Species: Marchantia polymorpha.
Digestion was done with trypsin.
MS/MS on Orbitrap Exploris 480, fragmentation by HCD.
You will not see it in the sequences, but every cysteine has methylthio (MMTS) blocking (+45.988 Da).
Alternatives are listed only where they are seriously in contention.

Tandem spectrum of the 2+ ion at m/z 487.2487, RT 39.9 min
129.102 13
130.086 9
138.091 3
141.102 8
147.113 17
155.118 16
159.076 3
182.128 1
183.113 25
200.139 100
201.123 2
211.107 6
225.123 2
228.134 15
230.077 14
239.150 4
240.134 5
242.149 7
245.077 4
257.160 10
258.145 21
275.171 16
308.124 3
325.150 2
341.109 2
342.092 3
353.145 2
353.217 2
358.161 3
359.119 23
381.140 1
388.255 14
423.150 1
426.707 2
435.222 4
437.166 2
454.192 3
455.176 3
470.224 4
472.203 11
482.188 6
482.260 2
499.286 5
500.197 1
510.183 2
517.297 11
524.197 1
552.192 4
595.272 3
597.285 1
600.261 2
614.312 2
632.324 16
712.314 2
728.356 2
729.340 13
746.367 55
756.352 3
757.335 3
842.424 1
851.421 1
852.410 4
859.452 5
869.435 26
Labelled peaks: a2 200.139, y6 746.367, int(NDE) 359.119, y2-NH3 258.145, y1 147.113, y2 275.171, y5 632.324, b2 228.134, y3 388.255, int(ND) 230.077, y1-H2O 129.102, y6-NH3 729.340, y4 517.297, int(LNDE) 472.203, y2-H2O 257.160, y1-NH3 130.086, int(LQ) 242.149, b2-NH3 211.107, y4-H2O 499.286, y7 859.452, int(DE) 245.077, int(DEL) 358.161, y6-H2O 728.356, int(NDE-H2O) 341.109, b3-NH3 325.150, y5-H2O 614.312, y7-NH3 842.424
Best match: NLNDELQK
Estimated confidence: very high
Modified residues: none; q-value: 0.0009; Residues the ladder does not order: none